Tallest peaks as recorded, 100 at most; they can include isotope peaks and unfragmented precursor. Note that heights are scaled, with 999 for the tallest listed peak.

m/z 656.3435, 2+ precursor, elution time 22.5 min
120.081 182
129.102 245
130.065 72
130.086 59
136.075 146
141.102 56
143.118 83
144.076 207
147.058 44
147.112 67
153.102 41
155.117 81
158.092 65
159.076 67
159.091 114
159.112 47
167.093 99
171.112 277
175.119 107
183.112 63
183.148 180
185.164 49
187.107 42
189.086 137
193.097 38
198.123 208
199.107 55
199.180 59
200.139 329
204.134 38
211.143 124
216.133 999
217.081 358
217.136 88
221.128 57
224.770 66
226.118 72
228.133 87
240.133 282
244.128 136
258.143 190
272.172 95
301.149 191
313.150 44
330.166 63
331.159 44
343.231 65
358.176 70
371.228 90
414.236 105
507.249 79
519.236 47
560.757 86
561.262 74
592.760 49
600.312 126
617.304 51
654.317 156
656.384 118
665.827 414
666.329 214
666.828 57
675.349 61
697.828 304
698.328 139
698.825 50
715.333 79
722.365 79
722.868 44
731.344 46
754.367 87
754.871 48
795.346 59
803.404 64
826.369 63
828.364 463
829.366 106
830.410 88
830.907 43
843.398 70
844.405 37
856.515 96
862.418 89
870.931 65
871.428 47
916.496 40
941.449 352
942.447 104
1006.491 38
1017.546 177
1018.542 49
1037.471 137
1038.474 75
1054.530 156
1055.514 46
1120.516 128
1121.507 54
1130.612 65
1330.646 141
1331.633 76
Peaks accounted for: 175.119: y1 | 507.249: y5 | 654.317: y6 | 828.364: y7 | 941.449: y8 | 1054.530: y9 | 159.076: b2 | 258.143: b3 | 371.228: b4 | 158.092: y1-NH3 | 240.133: b3-H2O | 343.231: a4 | 120.081: F immonium | 829.366: y7 M+1 | 942.447: y8 M+1
Proposed peptides:
#1 ASVIIC(pam)FTSSGR (90%)
Modifications: propionamide on C6
Formula: C56H94N16O18S
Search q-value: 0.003
Order not fixed by the main ion series: A1-S2, T8-G11

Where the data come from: The sample was sourced from Arabidopsis thaliana. Sample details: material: anthers; time: flower stage 12-15; extract: immunoprecipitate. Protease: trypsin. Run on LTQ, fragmented with HCD.